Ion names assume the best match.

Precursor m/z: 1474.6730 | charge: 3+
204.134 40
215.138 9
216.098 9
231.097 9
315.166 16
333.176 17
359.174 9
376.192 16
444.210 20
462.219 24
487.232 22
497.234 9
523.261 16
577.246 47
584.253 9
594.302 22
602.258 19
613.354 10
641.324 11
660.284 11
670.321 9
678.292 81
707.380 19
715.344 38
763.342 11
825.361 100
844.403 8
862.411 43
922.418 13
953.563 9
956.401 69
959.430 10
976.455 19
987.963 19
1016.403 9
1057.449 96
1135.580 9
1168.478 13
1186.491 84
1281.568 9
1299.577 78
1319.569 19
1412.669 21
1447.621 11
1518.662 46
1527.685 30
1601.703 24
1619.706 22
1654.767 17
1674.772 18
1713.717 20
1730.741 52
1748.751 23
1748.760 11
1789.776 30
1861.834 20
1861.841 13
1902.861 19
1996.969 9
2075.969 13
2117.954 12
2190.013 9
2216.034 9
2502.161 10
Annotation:
204.134  y2
215.138  internal-LT
216.098  internal-NT
231.097  internal-TE
315.166  y3-H2O
333.176  y3
359.174  b4
444.210  y4-H2O
462.219  y4
487.232  b5
577.246  y5
584.253  b6-H2O
602.258  b6
660.284  y6-H2O
678.292  y6
715.344  b7
825.361  y7
844.403  b8-H2O
862.411  b8
956.401  y8
959.430  b9-NH3
976.455  b9
1057.449  y9
1168.478  y10-H2O
1186.491  y10
1281.568  y11-H2O
1299.577  y11
1319.569  b12
1412.669  y12
1447.621  b13
1518.662  b14
1527.685  y13
1601.703  b15-H2O
1619.706  b15
1730.741  b16-H2O
1748.751  b16
1789.776  y15
1861.841  b17
1902.861  y16
2075.969  b19
2117.954  y18
2216.034  b21-H2O
2502.161  b24-H2O
Proposed peptide: VGMAQDLFNNNDQATEILTSAANTLDFDILETMFTDEEGK, 0.90
Precursor mass error: -5.2 ppm
Explained intensity: 82%
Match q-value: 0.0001

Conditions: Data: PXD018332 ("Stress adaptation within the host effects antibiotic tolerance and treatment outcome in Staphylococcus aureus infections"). Biological source: Staphylococcus aureus. Proteolysis was carried out with trypsin. Instrument of acquisition: Q Exactive.